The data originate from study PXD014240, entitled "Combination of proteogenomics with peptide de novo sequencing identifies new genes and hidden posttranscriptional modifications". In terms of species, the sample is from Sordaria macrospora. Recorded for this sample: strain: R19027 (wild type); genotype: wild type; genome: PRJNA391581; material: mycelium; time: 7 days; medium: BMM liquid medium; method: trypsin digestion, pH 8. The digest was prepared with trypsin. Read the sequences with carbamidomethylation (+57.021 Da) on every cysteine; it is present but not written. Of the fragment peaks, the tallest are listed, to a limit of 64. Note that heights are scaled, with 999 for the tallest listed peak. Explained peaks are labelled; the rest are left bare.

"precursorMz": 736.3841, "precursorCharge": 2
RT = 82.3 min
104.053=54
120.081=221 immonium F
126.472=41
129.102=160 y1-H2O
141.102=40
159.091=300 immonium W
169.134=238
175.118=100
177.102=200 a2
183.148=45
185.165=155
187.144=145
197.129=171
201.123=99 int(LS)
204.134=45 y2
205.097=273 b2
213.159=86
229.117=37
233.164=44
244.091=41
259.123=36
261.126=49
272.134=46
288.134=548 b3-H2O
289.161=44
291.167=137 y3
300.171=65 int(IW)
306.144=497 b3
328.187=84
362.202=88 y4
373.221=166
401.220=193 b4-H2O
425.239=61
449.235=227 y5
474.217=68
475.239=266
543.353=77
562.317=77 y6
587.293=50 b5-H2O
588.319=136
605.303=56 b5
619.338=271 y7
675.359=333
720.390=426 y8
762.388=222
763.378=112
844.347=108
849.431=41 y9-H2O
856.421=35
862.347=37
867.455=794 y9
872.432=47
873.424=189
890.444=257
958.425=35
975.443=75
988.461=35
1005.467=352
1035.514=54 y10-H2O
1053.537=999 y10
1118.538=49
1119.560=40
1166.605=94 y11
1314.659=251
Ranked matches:
1. GFTIWFTGLSASGK | 99%
Modified residues: none
Molecular formula: C70H102N16O19
Theoretical neutral mass: 1470.7507 Da
Backbone bonds with an ion: 11 of 13
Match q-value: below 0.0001
From protein: Adenylyl-sulfate kinase (SMACR_08456, A0A8S8ZC33)
Protein positions: 24-37